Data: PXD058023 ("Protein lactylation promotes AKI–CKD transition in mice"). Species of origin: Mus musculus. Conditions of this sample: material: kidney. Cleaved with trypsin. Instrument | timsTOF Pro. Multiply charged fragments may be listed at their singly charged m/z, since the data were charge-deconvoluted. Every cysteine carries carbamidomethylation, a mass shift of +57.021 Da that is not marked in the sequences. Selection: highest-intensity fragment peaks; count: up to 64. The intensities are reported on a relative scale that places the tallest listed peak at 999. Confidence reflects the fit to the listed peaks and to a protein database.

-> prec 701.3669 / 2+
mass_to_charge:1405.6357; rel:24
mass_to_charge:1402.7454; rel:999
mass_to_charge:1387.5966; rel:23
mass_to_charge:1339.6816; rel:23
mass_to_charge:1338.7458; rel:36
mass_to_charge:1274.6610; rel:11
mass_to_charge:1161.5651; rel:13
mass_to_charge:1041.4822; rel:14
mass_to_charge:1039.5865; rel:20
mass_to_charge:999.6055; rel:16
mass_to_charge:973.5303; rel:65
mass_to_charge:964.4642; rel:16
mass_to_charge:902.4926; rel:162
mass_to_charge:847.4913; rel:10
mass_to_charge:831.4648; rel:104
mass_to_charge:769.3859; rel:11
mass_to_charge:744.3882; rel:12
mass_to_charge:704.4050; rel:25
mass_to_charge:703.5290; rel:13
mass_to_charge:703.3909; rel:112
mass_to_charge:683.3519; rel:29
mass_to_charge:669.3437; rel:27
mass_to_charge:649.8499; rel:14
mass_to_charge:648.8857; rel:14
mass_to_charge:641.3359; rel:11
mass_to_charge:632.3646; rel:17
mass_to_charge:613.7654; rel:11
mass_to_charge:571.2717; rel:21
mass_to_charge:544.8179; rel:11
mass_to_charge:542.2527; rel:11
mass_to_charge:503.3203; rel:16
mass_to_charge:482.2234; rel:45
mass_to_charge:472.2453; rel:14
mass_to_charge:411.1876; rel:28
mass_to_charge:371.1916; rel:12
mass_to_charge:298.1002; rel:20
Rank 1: EADLAAQAEAAK[+86.0368]K
P(correct): 80%
Runners-up: EADLAAQAEAAKK[+86.0368] 10%
These differ only in where the modification sits.
Organism: Mus musculus; Observed mass: 1400.719 Da
Peak labels (first sequence):
m/z 298.10: b3-H2O
m/z 371.19: int(ADLA)
m/z 411.19: b4-H2O
m/z 482.22: b5-H2O
m/z 503.32: y4
m/z 571.27: b6
m/z 632.36: y5
m/z 703.39: y6
m/z 831.46: y7
m/z 902.49: y8
m/z 973.53: y9
m/z 1041.48: b11